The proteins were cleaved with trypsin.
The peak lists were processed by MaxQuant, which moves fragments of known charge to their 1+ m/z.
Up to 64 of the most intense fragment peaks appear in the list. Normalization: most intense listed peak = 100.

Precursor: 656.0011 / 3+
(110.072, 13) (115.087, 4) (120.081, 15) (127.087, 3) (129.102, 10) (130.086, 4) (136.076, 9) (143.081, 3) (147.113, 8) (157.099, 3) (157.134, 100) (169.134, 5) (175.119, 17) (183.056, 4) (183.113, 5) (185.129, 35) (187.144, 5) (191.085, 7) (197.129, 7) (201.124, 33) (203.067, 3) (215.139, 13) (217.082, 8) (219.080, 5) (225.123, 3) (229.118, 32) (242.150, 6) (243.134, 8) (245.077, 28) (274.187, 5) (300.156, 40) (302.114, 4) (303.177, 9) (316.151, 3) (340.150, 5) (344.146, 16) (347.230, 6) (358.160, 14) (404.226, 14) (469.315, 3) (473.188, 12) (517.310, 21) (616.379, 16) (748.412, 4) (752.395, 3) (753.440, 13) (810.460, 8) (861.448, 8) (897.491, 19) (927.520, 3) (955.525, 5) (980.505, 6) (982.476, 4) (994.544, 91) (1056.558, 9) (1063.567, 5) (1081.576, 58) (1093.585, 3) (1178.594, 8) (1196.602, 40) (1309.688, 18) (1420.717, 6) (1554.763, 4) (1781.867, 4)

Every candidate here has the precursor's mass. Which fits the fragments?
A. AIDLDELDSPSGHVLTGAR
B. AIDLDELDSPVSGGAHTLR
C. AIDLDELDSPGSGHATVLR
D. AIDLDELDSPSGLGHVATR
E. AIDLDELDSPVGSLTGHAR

A, AIDLDELDSPSGHVLTGAR. Match counts for b and y ions: 15 for A, 9 for B, 10 for C, 11 for D and 9 for E.

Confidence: 99%
Peak annotations: imm(H) 110.07, a2 157.13, y1 175.12, b2 185.13, int. LT-CO 187.14, int. LT-H2O 197.13, int. ID-CO 201.12, int. DS 203.07, int. LT 215.14, int. DE-CO 217.08, int. EL-H2O 225.12, int. ID 229.12, int. EL 243.13, int. DE 245.08, b3 300.16, y3 303.18, int. LDS 316.15, int. LDE-H2O 340.15, int. DLD 344.15, int. LDE 358.16, y4 404.23, int. DLDE 473.19, y5 517.31, y6 616.38, y7 753.44, y8 810.46, y9 897.49, y10 994.54, y11-H2O 1063.57, y11 1081.58, y12-H2O 1178.59, y12 1196.60, y13 1309.69, y14-H2O 1420.72, y17 1781.87